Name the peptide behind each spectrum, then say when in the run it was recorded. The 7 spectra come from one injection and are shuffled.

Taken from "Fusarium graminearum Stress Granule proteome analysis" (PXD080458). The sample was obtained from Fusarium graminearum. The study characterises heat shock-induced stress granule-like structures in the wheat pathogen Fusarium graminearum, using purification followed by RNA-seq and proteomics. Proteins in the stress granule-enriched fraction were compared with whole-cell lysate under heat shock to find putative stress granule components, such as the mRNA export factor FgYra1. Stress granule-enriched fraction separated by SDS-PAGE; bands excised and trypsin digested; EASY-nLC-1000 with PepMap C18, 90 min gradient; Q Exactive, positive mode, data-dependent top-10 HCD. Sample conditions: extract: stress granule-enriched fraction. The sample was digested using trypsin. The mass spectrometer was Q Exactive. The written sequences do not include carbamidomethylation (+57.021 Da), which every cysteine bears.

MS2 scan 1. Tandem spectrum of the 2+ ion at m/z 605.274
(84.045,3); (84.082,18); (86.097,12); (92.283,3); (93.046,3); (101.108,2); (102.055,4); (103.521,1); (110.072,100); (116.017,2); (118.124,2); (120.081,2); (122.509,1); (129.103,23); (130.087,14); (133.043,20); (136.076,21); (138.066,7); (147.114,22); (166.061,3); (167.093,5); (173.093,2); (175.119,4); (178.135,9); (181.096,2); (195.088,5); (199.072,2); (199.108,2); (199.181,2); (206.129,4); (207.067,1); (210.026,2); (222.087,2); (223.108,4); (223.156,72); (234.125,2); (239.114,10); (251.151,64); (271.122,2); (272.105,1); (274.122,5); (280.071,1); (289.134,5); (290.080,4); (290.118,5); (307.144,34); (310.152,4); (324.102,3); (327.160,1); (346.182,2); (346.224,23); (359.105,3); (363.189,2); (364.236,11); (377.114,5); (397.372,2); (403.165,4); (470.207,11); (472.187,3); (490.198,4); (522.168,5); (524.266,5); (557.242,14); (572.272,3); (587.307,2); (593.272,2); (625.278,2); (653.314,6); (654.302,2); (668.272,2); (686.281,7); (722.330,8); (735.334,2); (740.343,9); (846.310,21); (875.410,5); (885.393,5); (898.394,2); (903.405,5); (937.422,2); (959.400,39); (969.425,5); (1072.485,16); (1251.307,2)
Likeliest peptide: HLICESYCK (0.99)
Assigned peaks: 110.072 (immonium H) | 223.156 (a2) | 251.151 (b2) | 959.400 (y7) | 307.144 (y2) | 346.224 (b3-H2O) | 129.103 (y1-H2O) | 147.114 (y1) | 136.076 (immonium Y) | 846.310 (y6) | 133.043 (immonium C(cam)) | 84.082 (immonium K-NH3) | 1072.485 (y8) | 557.242 (y4) | 130.087 (y1-NH3) | 86.097 (immonium L/I) | 364.236 (b3) | 470.207 (y3) | 740.343 (b6) | 722.330 (b6-H2O) | 686.281 (y5) | 653.314 (b5) | 289.134 (y2-H2O) | 524.266 (b4) | 875.410 (a7) | 290.118 (y2-NH3) | 377.114 (int CES) | 885.393 (b7-H2O) | 274.122 (int IC) | 903.405 (b7) | 490.198 (int ICES) | 290.080 (int CE) | 102.055 (immonium E) | 403.165 (int ICE) | 84.045 (immonium E-H2O) | 359.105 (int CES-H2O) | 324.102 (int YC) | 668.272 (y5-H2O) | 101.108 (immonium K) | 327.160 (b5 2+)
Eluted at 20.5 min

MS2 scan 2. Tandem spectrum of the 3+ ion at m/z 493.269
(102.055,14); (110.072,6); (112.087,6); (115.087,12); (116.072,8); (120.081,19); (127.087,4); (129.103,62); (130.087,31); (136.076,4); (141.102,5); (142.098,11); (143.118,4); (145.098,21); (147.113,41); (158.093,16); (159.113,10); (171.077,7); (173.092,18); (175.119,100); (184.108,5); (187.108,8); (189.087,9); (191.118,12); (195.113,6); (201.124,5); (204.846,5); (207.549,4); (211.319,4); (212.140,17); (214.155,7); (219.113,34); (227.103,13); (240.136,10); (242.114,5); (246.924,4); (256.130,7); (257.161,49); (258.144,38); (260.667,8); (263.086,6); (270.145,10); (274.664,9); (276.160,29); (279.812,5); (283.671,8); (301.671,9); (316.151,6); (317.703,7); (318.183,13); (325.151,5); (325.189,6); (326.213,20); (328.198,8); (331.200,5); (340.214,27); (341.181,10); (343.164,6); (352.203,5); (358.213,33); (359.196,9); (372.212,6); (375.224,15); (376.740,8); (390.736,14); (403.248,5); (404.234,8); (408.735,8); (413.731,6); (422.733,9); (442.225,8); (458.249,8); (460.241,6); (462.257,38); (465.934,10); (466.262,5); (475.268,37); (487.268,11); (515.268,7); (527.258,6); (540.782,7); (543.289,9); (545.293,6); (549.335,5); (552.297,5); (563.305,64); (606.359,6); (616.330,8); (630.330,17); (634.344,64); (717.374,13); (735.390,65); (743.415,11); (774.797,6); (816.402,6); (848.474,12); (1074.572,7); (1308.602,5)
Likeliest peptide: M(+15.99)KKPELTATSVEK (0.99)
Assigned peaks: 735.390 (y7) | 563.305 (y5) | 634.344 (y6) | 129.103 (y1-H2O) | 147.113 (y1) | 462.257 (y4) | 258.144 (y2-H2O) | 130.087 (y1-NH3) | 276.160 (y2) | 212.140 (b2-CH4SO) | 630.330 (b5) | 375.224 (y3) | 102.055 (immonium E) | 717.374 (y7-H2O) | 848.474 (y8) | 743.415 (b6) | 487.268 (p-H2O 3+) | 543.289 (b10-H2O 2+) | 359.196 (y7-H2O 2+) | 422.733 (b7 2+) | 616.330 (y6-H2O) | 458.249 (b8 2+) | 404.234 (b3) | 1074.572 (y10) | 545.293 (y5-H2O) | 413.731 (b7-H2O 2+) | 316.151 (int SVE) | 372.212 (b6 2+) | 552.297 (b10 2+)
Eluted at 17.8 min

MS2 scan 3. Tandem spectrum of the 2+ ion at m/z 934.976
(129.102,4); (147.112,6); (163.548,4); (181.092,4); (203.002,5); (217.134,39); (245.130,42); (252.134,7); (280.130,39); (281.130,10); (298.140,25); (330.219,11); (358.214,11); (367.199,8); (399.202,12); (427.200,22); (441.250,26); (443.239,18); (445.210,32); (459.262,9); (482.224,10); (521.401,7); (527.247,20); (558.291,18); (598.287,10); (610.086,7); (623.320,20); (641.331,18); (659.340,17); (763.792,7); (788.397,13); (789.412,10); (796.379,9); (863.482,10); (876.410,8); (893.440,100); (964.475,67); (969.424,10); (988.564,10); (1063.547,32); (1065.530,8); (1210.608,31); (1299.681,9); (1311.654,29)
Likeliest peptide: (+42.01)-GTPFITFVAPSNLDGYK (0.98)
Assigned peaks: 893.440 (y8) | 964.475 (y9) | 245.130 (int PF) | 280.130 (b3-H2O) | 217.134 (int PF-CO) | 1063.547 (y10) | 445.210 (b4) | 1210.608 (y11) | 1311.654 (y12) | 298.140 (b3) | 427.200 (b4-H2O) | 527.247 (int PSNLD) | 641.331 (b6-H2O) | 558.291 (b5) | 659.340 (b6) | 788.397 (b7-H2O) | 358.214 (int PFI) | 482.224 (y4) | 796.379 (y7) | 459.262 (int TPFI) | 367.199 (y3) | 876.410 (y8-NH3) | 147.112 (y1) | 129.102 (y1-H2O)
Eluted at 67.6 min

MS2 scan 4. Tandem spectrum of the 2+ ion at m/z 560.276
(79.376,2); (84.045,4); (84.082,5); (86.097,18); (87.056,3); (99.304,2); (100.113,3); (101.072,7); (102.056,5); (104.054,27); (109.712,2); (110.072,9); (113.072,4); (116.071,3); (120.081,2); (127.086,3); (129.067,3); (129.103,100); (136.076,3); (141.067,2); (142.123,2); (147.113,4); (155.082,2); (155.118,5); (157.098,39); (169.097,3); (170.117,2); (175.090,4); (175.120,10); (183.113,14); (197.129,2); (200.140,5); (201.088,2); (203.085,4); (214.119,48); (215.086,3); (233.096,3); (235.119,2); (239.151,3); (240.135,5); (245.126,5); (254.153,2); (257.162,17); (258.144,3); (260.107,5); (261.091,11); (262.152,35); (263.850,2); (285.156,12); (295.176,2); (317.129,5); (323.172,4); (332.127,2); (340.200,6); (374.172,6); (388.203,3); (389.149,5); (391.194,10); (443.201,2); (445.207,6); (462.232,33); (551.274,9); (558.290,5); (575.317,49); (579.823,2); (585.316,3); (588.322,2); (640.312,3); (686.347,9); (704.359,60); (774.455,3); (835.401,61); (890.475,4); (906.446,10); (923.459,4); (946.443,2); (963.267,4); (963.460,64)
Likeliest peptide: GVGAMELAESR (0.99)
Assigned peaks: 129.103 (a2) | 963.460 (y9) | 835.401 (y7) | 704.359 (y6) | 575.317 (y5) | 214.119 (b3) | 157.098 (b2) | 262.152 (y2) | 462.232 (y4) | 104.054 (immonium M) | 86.097 (immonium L/I) | 257.162 (a4) | 285.156 (b4) | 261.091 (int ME) | 175.120 (y1) | 391.194 (y3) | 906.446 (y8) | 551.274 (p-H2O 2+) | 686.347 (y6-H2O) | 101.072 (int GA-CO) | 374.172 (y3-NH3) | 445.207 (y4-NH3) | 245.126 (y2-NH3) | 260.107 (int GAM) | 102.056 (immonium E) | 389.149 (int GAME) | 558.290 (y5-NH3) | 203.085 (int AM) | 175.090 (int AM-CO) | 84.045 (immonium E-H2O) | 129.067 (int GA) | 233.096 (int ME-CO) | 640.312 (b7-H2O) | 332.127 (int AME) | 201.088 (int AE)
Eluted at 32.1 min

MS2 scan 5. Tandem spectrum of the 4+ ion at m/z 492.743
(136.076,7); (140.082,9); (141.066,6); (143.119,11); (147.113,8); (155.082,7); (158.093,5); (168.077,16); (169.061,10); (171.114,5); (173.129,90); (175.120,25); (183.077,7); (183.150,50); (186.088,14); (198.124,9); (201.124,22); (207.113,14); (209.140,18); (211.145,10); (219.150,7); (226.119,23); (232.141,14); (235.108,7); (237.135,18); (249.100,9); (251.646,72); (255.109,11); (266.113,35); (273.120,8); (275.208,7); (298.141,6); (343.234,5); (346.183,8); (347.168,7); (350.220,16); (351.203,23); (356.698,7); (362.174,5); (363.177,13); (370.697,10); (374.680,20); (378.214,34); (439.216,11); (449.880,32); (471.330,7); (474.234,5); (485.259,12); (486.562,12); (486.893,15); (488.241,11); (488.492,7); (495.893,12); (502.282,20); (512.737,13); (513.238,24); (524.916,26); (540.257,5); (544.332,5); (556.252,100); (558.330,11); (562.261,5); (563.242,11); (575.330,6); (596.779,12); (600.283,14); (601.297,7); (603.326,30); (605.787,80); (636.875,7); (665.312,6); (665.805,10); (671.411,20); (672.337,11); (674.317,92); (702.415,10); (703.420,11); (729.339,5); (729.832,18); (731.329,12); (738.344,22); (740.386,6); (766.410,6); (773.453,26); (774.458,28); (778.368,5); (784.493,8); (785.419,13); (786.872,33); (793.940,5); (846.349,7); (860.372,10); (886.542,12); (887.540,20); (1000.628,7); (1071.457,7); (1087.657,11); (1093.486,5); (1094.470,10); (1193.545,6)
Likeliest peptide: QGPIPQHVSFEMDGNRR (0.99)
Assigned peaks: 556.252 (y9 2+) | 674.317 (y11 2+) | 605.787 (y10 2+) | 251.646 (y4 2+) | 183.150 (int PI-CO) | 266.113 (b3-NH3) | 378.214 (b4-H2O) | 786.872 (y13 2+) | 449.880 (y11 3+) | 603.326 (b6-H2O) | 524.916 (y13 3+) | 175.120 (y1) | 226.119 (int PQ) | 738.344 (y12 2+) | 374.680 (y6 2+) | 502.282 (y4) | 729.832 (y12-NH3 2+) | 209.140 (int HV-CO) | 237.135 (int HV) | 168.077 (b2-H2O) | 207.113 (int SF-CO) | 186.088 (b2) | 600.283 (y5-NH3) | 363.177 (int PQH) | 512.737 (y8 2+) | 731.329 (y6-NH3) | 596.779 (y10-H2O 2+) | 485.259 (y4-NH3) | 488.241 (p-H2O 4+) | 860.372 (y7-NH3) | 169.061 (b2-NH3) | 1094.470 (y9-NH3) | 665.805 (y11-NH3 2+) | 370.697 (b7-H2O 2+) | 211.145 (int PI) | 198.124 (int PQ-CO) | 155.082 (int GP) | 235.108 (int SF) | 488.492 (p-NH3 4+) | 1193.545 (y10-NH3) | 665.312 (y11-H2O 2+) | 740.386 (b7-H2O) | 1093.486 (y9-H2O) | 729.339 (y12-H2O 2+) | 158.093 (a2)
Eluted at 34.0 min

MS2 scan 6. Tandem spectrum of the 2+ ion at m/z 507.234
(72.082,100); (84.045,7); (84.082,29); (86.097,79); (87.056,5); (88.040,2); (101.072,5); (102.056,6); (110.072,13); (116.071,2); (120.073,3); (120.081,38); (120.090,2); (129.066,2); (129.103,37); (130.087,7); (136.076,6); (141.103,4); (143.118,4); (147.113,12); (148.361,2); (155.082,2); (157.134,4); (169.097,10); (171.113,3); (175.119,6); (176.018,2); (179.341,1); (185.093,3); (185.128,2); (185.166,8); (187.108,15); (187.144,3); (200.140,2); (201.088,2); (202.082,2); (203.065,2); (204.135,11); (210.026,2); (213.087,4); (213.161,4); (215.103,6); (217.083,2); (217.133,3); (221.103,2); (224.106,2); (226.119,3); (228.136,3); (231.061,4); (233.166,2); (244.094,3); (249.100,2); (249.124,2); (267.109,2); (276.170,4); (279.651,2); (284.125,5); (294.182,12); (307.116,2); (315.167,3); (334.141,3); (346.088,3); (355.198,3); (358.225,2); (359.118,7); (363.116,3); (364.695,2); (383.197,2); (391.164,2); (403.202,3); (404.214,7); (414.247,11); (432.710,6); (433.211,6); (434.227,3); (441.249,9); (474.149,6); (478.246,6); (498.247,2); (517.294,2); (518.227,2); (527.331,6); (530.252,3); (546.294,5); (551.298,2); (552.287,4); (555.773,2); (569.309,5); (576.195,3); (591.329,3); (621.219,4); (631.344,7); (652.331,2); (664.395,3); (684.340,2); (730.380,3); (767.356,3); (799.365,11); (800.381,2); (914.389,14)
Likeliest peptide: VDDDQFFK (0.99)
Assigned peaks: 72.082 (immonium V) | 120.081 (immonium F) | 129.103 (y1-H2O) | 84.082 (immonium K-NH3) | 187.108 (a2) | 914.389 (y7) | 147.113 (y1) | 294.182 (y2) | 799.365 (y6) | 441.249 (y3) | 359.118 (int DDQ) | 84.045 (immonium Q-NH3) | 130.087 (y1-NH3) | 215.103 (b2) | 474.149 (int DDDQ) | 101.072 (immonium Q) | 569.309 (y4) | 276.170 (y2-H2O) | 552.287 (y4-NH3) | 346.088 (int DDD) | 684.340 (y5) | 88.040 (immonium D) | 551.298 (y4-H2O) | 391.164 (int DQF)
Eluted at 35.0 min

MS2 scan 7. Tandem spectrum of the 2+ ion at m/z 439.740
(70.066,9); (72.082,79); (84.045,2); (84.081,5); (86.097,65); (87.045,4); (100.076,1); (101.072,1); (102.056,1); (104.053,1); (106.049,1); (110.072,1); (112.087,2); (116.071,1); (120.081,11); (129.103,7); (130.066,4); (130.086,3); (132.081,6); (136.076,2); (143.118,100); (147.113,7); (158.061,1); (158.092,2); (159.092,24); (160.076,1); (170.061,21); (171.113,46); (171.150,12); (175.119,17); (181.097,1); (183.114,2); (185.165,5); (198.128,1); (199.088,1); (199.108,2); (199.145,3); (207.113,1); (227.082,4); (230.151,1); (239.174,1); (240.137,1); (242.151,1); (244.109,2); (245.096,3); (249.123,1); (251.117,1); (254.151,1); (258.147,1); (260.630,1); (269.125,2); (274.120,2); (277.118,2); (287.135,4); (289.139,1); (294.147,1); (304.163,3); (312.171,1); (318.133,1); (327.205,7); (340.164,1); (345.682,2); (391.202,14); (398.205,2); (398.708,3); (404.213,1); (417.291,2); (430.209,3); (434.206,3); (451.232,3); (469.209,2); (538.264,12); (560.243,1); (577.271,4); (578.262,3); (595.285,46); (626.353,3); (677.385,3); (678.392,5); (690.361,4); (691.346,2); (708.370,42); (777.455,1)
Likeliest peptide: AVLGSFER (0.99)
Assigned peaks: 143.118 (a2) | 72.082 (immonium V) | 86.097 (immonium L/I) | 595.285 (y5) | 171.113 (b2) | 708.370 (y6) | 175.119 (y1) | 538.264 (y4) | 120.081 (immonium F) | 577.271 (y5-H2O) | 690.361 (y6-H2O) | 287.135 (y2-NH3) | 451.232 (y3) | 434.206 (y3-NH3) | 304.163 (y2) | 578.262 (y5-NH3) | 345.682 (y6-H2O 2+) | 158.092 (y1-NH3) | 84.045 (immonium E-H2O) | 691.346 (y6-NH3) | 277.118 (int FE) | 112.087 (immonium R-NH3) | 240.137 (int LGS-H2O) | 258.147 (int LGS) | 260.630 (y4-H2O 2+) | 249.123 (int FE-CO) | 289.139 (y5-H2O 2+) | 102.056 (immonium E)
Eluted at 32.7 min